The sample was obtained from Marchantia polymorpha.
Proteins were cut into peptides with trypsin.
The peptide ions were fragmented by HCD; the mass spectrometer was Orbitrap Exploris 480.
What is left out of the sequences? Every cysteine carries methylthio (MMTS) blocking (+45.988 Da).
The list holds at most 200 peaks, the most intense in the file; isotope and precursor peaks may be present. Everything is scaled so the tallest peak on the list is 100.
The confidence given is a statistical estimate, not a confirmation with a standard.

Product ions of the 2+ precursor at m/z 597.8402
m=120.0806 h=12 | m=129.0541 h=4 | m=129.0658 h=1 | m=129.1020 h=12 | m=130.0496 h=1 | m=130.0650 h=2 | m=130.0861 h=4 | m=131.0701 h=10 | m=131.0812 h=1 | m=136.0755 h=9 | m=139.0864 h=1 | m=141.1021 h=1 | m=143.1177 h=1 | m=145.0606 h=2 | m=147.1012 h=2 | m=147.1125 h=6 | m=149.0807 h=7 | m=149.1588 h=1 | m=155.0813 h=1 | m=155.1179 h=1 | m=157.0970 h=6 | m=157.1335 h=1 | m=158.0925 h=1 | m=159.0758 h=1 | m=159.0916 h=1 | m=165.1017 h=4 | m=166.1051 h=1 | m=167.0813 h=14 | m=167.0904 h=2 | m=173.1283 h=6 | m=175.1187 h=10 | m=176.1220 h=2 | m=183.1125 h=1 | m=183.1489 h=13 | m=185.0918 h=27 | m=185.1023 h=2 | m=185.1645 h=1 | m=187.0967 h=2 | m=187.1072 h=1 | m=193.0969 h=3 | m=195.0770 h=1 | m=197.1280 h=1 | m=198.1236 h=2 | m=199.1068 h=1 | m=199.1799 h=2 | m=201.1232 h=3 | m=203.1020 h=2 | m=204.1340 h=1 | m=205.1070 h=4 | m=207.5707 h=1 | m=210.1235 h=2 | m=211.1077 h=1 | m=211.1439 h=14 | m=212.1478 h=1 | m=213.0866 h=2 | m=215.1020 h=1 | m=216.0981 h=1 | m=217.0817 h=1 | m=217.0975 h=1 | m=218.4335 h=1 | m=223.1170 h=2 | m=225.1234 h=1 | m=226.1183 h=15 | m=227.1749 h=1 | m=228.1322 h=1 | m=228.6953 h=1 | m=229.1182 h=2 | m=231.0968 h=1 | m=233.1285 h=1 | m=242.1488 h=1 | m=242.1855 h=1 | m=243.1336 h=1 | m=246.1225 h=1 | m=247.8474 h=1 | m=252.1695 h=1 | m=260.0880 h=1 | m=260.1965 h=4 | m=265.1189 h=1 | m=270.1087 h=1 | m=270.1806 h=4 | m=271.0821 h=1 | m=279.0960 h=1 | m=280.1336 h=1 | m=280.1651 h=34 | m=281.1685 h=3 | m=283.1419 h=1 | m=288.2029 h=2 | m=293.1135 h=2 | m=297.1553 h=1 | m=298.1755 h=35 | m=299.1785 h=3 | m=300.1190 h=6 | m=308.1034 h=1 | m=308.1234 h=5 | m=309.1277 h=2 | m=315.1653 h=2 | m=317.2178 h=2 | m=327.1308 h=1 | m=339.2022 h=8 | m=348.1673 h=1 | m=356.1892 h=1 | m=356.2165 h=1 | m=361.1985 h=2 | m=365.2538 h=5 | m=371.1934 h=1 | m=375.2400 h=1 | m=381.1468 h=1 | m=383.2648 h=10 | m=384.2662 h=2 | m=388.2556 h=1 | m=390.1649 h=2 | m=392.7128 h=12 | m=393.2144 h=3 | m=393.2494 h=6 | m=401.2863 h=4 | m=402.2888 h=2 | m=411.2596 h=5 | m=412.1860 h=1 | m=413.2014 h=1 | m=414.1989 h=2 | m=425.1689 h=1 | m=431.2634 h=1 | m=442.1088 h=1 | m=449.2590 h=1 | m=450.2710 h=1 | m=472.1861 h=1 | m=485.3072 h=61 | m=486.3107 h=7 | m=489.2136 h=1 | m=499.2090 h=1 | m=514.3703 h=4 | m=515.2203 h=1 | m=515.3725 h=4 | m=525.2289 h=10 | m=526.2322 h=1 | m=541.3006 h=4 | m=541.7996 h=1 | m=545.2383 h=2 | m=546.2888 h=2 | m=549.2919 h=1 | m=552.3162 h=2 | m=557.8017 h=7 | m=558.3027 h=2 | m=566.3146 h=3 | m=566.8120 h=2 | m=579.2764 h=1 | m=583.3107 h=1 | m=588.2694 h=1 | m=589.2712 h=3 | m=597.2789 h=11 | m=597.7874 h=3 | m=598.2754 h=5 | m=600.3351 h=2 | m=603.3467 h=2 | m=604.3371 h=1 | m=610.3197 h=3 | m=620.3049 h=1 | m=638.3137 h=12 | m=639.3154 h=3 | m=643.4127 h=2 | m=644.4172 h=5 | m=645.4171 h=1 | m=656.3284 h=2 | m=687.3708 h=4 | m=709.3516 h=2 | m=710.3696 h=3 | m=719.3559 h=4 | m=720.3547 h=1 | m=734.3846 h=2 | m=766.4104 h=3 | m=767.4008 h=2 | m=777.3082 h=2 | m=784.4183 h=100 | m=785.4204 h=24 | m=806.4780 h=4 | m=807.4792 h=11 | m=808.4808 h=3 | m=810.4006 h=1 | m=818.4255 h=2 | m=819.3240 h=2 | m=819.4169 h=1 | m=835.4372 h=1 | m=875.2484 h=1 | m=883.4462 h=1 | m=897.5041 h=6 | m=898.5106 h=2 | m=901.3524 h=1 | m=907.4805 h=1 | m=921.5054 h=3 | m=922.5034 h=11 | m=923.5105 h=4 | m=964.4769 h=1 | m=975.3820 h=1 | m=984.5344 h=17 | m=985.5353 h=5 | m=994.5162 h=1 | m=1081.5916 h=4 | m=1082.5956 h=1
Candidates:
1. LPSIPSDPQIK (0.99)
PTMs: none
Theoretical neutral mass: 1193.6656 Da
Error: +0.2 ppm
Backbone bonds with an ion: 10 of 10
From protein: alpha,alpha-trehalose-phosphate synthase (UDP-forming) (AXG93_2852s1030, A0A176WKJ3)
Species: Marchantia polymorpha
Order not shown by the fragments: none
Assignments:
y1 147.1125
y2 260.1965
y3 388.2556
y4 485.3072
y5 600.3351
y6 687.3708
y7 784.4183
y7²⁺ 392.7128
y8 897.5041
y8²⁺ 449.2590
y9 984.5344
y10 1081.5916
y10²⁺ 541.3006
b2 211.1439
b3 298.1755
b4 411.2596
b7 710.3696
y1-H2O 129.1020
y1-NH3 130.0861
y2-H2O 242.1855
y5-NH3 583.3107
y7-H2O 766.4104
b3-H2O 280.1651
b4-H2O 393.2494
a2 183.1489
a3 270.1806
a4 383.2648
int(PS-CO) 157.0970
int(PS-H2O) 167.0813
int(SI-CO) 173.1283
int(SI-H2O) 183.1125
int(PS) 185.0918
int(PQ-CO) 198.1236
int(SI) 201.1232
int(DP) 213.0866
int(PQ) 226.1183
int(QI) 242.1488
int(PSD) 300.1190
int(PQI) 339.2022
int(IPSD) 413.2014
int(PSDPQ) 525.2289
int(PSDPQI) 638.3137
b2 M+1 212.1478
b3-H2O M+1 281.1685
b3 M+1 299.1785
a4 M+1 384.2662
y7²⁺ M+1 393.2144
y4 M+1 486.3107
int(PSDPQ) M+1 526.2322
y10²⁺ M+1 541.7996
int(PSDPQI) M+1 639.3154
y7 M+1 785.4204
y8 M+1 898.5106
y9 M+1 985.5353
y10 M+1 1082.5956